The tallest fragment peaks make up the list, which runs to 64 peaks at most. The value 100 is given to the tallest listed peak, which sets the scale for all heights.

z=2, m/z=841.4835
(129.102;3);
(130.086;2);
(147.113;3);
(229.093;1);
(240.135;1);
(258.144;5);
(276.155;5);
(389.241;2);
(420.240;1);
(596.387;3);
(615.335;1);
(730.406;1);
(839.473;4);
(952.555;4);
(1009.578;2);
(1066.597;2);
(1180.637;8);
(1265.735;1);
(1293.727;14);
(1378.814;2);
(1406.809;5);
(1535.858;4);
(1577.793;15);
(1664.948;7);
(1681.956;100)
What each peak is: y1 +K 147.113; y2 +E 276.155; y3 +I 389.241; y7 730.406; b5 596.387; b7 +NE 839.473; b7++ 420.240; b8 +L 952.555; b9 +G 1009.578; b10 +G 1066.597; b11 +N 1180.637; b12 +L 1293.727; b13 +I 1406.809; b14 +E 1535.858; y1-H2O 129.102; y1-NH3 130.086; y2-H2O 258.144; a12 1265.735; a13 1378.814; parent 1681.956; internal GGN 229.093
Possible identities:
* RVQLVNELGGNLIEK (confidence 0.99)
Modifications: none | Monoisotopic mass: 1680.9523 Da | Bonds covered: 9 of 14 | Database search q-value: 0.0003 | Source protein: Spectrin beta chain (NEMVEDRAFT_v1g165235, A7S1C0) | Protein positions: 880-894 | Taxon: Nematostella vectensis | Residues whose order the peaks leave open: R1-V5, N6-E7

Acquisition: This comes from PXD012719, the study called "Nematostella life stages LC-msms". The sample originates from Nematostella vectensis. The proteins underwent trypsin digestion. Spectra from Q Exactive. The peak lists were processed by MaxQuant, which moves fragments of known charge to their 1+ m/z.